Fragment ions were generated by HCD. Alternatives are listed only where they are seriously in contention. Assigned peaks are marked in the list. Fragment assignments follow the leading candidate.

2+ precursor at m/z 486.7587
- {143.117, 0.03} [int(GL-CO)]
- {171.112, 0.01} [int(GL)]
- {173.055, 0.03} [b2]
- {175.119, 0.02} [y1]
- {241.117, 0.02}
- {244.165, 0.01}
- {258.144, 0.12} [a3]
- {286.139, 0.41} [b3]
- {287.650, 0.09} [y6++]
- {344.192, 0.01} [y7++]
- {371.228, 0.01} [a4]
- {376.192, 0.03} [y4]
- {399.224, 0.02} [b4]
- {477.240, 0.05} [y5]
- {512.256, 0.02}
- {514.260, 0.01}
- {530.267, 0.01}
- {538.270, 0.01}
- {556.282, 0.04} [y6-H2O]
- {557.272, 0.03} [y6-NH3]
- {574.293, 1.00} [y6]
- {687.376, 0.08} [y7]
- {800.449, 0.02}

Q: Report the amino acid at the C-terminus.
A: The residue is arginine (R).

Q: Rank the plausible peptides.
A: DGLIPTGSGR (prob. 99%)

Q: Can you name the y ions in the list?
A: y1, y4, y5, y6 and y7.

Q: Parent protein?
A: Arfaptin-2 (ARFIP2, P53365), residues 60 to 69.

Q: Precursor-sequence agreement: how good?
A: The mass error is -0.8 ppm, as the calculated m/z is 486.7591.